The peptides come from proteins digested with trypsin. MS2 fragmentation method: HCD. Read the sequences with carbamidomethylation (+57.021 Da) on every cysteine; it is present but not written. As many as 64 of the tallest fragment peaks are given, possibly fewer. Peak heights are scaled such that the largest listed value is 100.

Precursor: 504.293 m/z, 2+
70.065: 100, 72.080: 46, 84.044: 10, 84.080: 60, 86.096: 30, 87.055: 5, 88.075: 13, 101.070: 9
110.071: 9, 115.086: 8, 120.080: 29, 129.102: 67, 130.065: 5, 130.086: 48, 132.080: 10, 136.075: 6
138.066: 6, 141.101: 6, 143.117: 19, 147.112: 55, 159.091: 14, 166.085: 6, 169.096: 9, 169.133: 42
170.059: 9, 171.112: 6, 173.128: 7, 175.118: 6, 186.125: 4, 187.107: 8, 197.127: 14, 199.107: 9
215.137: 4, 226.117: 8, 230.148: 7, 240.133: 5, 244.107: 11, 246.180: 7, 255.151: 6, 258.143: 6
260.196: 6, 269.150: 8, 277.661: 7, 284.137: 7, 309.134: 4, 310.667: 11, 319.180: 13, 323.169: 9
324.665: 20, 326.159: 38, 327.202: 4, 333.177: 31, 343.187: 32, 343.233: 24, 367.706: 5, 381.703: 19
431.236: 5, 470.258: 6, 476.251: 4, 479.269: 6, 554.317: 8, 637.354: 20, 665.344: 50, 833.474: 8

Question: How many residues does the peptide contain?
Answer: Residue count: 8.

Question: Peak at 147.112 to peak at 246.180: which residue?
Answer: Taking the difference yields 99.068, in agreement with valine (V), residue mass 99.068.

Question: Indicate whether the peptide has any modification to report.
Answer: None.

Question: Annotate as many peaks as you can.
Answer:
147.112  y1 +K
246.180  y2 +V
343.233  y3 +P
343.187  b2 +WR
269.150  b4++ +PP
665.344  b5 +Q
333.177  b5++
381.703  b6++ +P
431.236  b7++ +V
129.102  y1-H2O
130.086  y1-NH3
326.159  b2-NH3
324.665  b5-NH3++
637.354  a5
169.133  internal PV-CO
197.127  internal PV
226.117  internal PQ
323.169  internal PPQ
479.269  internal RPPQ
70.065  immonium P
72.080  immonium V
84.044  immonium Q-NH3
84.080  immonium K-NH3
101.070  immonium Q
159.091  immonium W

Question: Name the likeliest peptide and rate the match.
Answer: WRPPQPVK
Est. probability: 95%